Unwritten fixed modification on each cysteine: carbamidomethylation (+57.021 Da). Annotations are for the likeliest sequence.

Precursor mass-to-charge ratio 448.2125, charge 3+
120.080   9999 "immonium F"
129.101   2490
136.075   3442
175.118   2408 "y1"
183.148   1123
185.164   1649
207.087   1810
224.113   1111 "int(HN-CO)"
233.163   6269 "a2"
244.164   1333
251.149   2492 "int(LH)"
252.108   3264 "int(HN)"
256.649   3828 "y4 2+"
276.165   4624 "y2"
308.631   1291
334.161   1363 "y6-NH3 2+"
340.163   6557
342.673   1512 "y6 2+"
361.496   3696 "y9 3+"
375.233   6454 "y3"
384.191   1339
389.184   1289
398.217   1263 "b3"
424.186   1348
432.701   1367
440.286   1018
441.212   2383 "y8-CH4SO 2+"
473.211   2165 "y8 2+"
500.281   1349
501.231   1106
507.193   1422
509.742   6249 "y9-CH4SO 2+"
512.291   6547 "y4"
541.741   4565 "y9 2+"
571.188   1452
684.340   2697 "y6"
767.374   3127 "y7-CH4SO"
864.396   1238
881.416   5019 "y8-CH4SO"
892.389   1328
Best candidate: FLHNM(ox)GDHVTR (confident)
Monoisotopic mass: 1341.6248 Da
Error: -6.8 ppm
Precursor neutral mass: 1341.616 Da
Order taken from the database: F1-L2, N4-M5, G6-D7

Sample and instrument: Protease for the digest: trypsin. Run on Orbitrap Fusion Lumos, fragmented with HCD.